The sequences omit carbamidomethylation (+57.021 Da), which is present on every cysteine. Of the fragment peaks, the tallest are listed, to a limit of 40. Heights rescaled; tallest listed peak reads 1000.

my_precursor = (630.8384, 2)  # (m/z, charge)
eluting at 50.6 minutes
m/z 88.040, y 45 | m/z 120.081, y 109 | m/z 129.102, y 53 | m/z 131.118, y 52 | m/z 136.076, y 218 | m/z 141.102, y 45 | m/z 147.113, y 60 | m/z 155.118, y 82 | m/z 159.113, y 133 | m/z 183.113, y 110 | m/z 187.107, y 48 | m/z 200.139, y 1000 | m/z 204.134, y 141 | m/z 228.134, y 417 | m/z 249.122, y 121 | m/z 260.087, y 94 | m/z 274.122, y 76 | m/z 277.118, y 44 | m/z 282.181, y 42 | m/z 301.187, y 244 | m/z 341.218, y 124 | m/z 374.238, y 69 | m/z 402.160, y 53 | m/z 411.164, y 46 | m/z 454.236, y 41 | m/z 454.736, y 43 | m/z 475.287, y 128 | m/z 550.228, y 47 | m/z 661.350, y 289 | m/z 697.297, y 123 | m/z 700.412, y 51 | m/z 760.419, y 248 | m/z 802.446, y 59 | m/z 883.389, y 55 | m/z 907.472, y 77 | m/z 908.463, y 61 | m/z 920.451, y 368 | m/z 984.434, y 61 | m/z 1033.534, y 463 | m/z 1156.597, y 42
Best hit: NILCVGETGIGK (uncertain, 50%) / NILCVGETGLGK (uncertain, 50%)
I/L variants: identical fragment masses.
Neutral mass: 1259.662 Da
Assigned peaks (top candidate):
147.113 → y(1)
204.134 → y(2)
374.238 → y(4)
475.287 → y(5)
661.350 → y(7)
760.419 → y(8)
920.451 → y(9)
1033.534 → y(10)
228.134 → b(2)
341.218 → b(3)
129.102 → y(1)-H2O
187.107 → y(2)-NH3
200.139 → a(2)
274.122 → int LC

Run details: Material from Homo sapiens was analysed. Precursors were fragmented using HCD.